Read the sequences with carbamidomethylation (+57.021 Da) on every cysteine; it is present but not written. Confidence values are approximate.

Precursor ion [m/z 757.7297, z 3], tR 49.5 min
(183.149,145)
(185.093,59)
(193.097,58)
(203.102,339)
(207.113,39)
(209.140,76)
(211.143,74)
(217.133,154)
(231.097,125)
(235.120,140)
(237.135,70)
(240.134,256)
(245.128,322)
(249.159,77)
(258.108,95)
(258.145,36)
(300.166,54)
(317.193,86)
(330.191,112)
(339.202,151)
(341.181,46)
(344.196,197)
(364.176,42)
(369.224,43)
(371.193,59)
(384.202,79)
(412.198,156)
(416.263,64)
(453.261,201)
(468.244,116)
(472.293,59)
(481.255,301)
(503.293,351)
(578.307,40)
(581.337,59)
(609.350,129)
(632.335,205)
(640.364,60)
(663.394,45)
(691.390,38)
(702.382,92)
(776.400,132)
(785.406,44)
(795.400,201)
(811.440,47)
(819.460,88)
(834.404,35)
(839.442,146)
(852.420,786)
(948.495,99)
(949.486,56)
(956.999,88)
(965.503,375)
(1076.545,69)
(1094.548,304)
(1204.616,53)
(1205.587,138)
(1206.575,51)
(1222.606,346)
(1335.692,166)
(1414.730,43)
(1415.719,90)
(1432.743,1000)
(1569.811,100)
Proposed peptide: TEKPFVHPLQELGYESVAAR, probability 99%
Mods: none | Chemical formula: C103H159N27O31 | Mass error: -1.0 ppm | Intensity explained: 85% | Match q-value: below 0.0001 | Stretches of unproven order: T1-E2, P4-V6, A18-R20
What each peak is: 183.15 = int PL-CO, 203.10 = a2, 209.14 = int VH-CO, 211.14 = int PL, 217.13 = int PF-CO, 231.10 = b2, 235.12 = int HP, 237.14 = int VH, 240.13 = int EK-H2O, 245.13 = int PF, 258.11 = int QE, 258.15 = int EK, 300.17 = y3-NH3, 317.19 = y3, 339.20 = int PLQ, 341.18 = b3-H2O, 344.20 = int PFV, 371.19 = int LQE, 384.20 = int FVH, 416.26 = y4, 468.24 = int PLQE, 472.29 = int KPFV, 481.26 = int PFVH, 503.29 = y5, 578.31 = int PFVHP, 632.34 = y6, 691.39 = int PFVHPL, 702.38 = b6, 776.40 = y14-H2O++, 785.41 = y14++, 795.40 = y7, 811.44 = a7, 834.40 = y8-H2O, 839.44 = b7, 852.42 = y8, 957.00 = y17++, 965.50 = y9, 1076.55 = y10-H2O, 1094.55 = y10, 1205.59 = y11-NH3, 1222.61 = y11, 1335.69 = y12, 1414.73 = y13-H2O, 1415.72 = y13-NH3, 1432.74 = y13, 1569.81 = y14

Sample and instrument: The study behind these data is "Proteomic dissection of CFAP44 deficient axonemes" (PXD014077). The sample under study is from Leishmania mexicana MHOM/GT/2001/U1103. Conditions of this sample: strain: MHOM/GT/2001/U1103 Cas9 T7; material: flagellar skeletons (axonemes) of promastigotes; genotype: parental (Cas9 T7); extract: detergent- and salt-insoluble flagellar skeleton fraction. For digestion, trypsin was used. Which instrument and fragmentation? Q Exactive and HCD.